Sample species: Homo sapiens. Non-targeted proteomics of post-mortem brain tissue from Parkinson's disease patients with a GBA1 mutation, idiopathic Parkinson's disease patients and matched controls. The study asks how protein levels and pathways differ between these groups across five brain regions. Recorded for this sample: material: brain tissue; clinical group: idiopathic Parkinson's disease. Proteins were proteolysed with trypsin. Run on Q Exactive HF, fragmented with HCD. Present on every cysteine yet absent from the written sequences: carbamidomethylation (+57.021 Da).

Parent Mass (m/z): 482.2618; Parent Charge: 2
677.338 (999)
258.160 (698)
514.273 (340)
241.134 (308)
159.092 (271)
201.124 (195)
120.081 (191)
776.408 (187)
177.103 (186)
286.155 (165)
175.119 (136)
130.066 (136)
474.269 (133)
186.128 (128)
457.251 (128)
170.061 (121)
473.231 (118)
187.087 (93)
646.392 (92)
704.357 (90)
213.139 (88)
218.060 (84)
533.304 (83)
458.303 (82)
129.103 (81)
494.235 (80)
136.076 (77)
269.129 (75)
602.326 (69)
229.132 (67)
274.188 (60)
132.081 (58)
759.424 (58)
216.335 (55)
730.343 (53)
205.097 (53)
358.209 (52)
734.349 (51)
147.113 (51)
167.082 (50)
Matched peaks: 147.11 y1 +K, 458.30 y4 +PLT, 759.42 y7 +ETA, 205.10 b2 +GF, 129.10 y1-H2O, 187.09 b2-H2O, 177.10 a2, 120.08 imm. F
Interpretation: GFETAPLTK (90%)
Theoretical neutral mass: 962.5073 Da | Backbone bonds with an ion: 3 of 8 | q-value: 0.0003 | Organism: Homo sapiens
Apparently also in the isolation window: WVYGPGGAR (2+), giving 175.12 y1, 286.16 b2, 457.25 y5, 514.27 y6, 677.34 y7, 776.41 y8